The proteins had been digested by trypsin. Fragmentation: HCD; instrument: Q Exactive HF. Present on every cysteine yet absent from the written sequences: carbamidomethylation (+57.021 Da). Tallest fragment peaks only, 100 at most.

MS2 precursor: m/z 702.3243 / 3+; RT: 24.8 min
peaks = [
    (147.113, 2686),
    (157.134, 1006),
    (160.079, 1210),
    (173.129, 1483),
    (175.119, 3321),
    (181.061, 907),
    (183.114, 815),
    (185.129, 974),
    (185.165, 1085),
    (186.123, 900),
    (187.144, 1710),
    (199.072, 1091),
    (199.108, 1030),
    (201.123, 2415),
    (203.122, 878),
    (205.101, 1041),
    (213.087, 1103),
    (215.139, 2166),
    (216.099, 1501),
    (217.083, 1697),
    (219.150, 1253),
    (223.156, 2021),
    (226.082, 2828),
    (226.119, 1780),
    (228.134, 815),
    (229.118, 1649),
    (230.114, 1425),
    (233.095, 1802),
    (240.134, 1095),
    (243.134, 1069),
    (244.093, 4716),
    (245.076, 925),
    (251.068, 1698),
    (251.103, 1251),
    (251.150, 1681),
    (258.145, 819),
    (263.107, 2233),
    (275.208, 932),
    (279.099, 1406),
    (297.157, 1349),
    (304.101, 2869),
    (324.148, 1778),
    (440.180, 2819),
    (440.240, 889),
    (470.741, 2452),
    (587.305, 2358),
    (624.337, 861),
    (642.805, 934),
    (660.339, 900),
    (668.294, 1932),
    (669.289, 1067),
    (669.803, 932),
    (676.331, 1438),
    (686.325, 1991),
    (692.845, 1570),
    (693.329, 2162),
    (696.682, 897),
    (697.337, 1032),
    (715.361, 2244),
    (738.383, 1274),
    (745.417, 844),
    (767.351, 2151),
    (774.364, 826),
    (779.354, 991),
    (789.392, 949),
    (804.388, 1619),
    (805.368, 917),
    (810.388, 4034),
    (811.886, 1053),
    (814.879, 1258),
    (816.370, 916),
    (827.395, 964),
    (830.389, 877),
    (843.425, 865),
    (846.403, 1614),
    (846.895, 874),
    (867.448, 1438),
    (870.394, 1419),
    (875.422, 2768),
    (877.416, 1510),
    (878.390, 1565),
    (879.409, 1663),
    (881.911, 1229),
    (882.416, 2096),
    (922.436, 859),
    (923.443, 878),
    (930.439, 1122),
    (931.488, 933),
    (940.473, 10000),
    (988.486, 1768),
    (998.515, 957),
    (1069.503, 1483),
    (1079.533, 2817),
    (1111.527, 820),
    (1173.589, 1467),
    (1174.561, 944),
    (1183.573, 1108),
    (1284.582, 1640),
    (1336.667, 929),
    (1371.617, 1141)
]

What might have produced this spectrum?
ENVDIYSTNEPQGAFHQR
Confidence: near certain, 99%

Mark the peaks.
ion	m/z
y(1)	175.119
y(3)	440.240
y(4)	587.305
y(6)	715.361
y(7)	843.425
y(8)	940.473
y(8)++	470.741
y(9)	1069.503
y(10)	1183.573
y(11)++	642.805
y(12)	1371.617
y(12)++	686.325
y(15)++	881.911
b(2)	244.093
y(8)-NH3	923.443
y(16)-H2O++	922.436
b(2)-H2O	226.082
b(4)-H2O	440.180
a(2)	216.099
y(15)++ 13C	882.416

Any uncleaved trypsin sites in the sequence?
None present.

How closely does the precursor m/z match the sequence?
The m/z should be 702.3276 in theory, so the error is -4.7 ppm.